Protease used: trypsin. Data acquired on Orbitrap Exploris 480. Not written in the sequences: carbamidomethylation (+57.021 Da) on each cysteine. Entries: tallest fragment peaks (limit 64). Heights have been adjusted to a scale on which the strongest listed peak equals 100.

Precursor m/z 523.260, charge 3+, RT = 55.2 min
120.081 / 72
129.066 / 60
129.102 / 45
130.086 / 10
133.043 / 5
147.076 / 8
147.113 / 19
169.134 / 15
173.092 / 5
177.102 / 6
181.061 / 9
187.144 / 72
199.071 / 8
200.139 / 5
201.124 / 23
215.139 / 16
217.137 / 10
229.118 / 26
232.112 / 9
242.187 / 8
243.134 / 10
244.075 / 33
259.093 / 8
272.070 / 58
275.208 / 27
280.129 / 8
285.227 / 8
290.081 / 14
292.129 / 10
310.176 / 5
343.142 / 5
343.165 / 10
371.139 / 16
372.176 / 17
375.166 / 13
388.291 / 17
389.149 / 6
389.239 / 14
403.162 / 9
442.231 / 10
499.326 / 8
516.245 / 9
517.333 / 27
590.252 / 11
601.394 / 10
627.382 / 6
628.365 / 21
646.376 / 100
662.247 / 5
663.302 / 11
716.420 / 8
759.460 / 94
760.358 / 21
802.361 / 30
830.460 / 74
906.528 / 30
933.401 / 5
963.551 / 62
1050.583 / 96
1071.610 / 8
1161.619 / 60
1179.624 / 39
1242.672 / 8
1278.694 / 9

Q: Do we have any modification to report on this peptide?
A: No, there is none to report.

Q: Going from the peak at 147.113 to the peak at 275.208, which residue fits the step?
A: The spacing comes out at 128.095. That corresponds to lysine (K), residue mass 128.095.

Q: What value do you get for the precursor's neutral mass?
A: Take the m/z, subtract 1.00728, multiply what remains by 3, and you get 1566.758 Da.

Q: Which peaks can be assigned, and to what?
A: y(5) at 646.376, y(9) at 1050.583, y(6) at 759.460, F immonium at 120.081, y(8) at 963.551, y(10)-H2O at 1161.619, b(2)-H2O at 272.070, y(1)-H2O at 129.102, y(10) at 1179.624, y(7) at 906.528, y(2) at 275.208, y(4) at 517.333, int VE at 229.118, int VE-CO at 201.124, y(5)-H2O at 628.365, y(1) at 147.113, y(3) at 388.291, int IEE at 372.176, b(3)-H2O at 371.139, b(2) at 290.081, y(1)-NH3 at 130.086, int IE at 243.134, int SGF at 292.129, y(11) at 1278.694, int IK at 242.187, y(4)-H2O at 499.326, int EE at 259.093, b(3) at 389.149, b(6) at 662.247, C(cam) immonium at 133.043

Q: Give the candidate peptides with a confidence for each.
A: ECVESGFIEEIKK
Assignment confidence: 0.99
Alternative assignments: none close
Probably co-isolated: TINDLVLEK (2+, m/z 522.80): b(2) at 215.139, y(3) at 389.239, y(5) at 601.394, y(6) at 716.420, y(7) at 830.460